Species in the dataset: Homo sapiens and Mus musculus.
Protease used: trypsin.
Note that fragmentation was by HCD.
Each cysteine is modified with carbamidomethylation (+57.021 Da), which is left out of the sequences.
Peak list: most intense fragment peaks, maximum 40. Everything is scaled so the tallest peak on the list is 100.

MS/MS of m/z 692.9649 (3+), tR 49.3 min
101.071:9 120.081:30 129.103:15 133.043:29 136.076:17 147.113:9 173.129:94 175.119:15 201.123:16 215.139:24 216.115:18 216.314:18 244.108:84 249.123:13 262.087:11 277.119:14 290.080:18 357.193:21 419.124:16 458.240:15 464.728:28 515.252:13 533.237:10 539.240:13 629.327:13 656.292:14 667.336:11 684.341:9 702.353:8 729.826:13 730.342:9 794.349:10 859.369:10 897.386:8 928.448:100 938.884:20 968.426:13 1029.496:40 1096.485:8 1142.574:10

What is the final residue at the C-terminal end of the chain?
Arginine (R)

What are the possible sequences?
SICEEFSQQADDKGCFR, very strong, 99%

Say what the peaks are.
173.13: a2
120.08: imm. F
133.04: imm. C(cam)
938.88: y15^2
419.12: internal-CEE
201.12: b2
175.12: y1
656.29: y11^2
539.24: y4
968.43: y8
729.83: y12^2
667.34: y5
794.35: y13^2
101.07: imm. Q
1096.49: y9
897.39: y7

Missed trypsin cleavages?
Yes, 1; the enzyme did not cut after K13.

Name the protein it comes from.
Pregnancy zone protein (Pzp, Q61838, Mus musculus), residues 284 to 300.

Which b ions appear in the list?
b2.